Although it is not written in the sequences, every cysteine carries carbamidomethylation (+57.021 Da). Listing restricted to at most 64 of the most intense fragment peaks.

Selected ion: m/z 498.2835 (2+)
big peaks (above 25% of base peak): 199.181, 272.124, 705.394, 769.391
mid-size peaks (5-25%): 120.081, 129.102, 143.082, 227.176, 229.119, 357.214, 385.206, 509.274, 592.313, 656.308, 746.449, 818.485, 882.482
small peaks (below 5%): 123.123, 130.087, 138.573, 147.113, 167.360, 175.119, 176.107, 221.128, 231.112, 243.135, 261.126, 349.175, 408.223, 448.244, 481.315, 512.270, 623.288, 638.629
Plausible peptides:
  IILM(+15.99)TNFK [99%]
PTMs: oxidation on M4; Formula: C46H78N10O12S; Monoisotopic mass: 994.5521 Da; Precursor mass error: +0.3 ppm; Bonds covered: 6 of 7
Ions assigned:
769.391	y6
199.181	a2
705.394	y6-CH4SO
385.206	y6 2+
227.176	b2
882.482	y7
120.081	imm F
656.308	y5
509.274	y4
129.102	y1-H2O
592.313	y5-CH4SO
408.223	y3
261.126	LM(+15.99) internal
147.113	y1
130.087	y1-NH3

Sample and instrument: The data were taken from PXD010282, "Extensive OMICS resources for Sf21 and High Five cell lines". Organisms in this study: Spodoptera frugiperda and Trichoplusia ni. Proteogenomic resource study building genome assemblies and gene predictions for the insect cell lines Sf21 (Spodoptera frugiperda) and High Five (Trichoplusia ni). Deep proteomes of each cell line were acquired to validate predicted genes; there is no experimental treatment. Experimental condition: strain: High Five; material: cells; extract: tryptic peptides, high pH reversed-phase prefractionated; method: MaxQuant Andromeda peak list, HCD FTMS. Digestion of the proteins employed trypsin. Where isotope peaks gave a fragment's charge, it was converted to its singly charged m/z.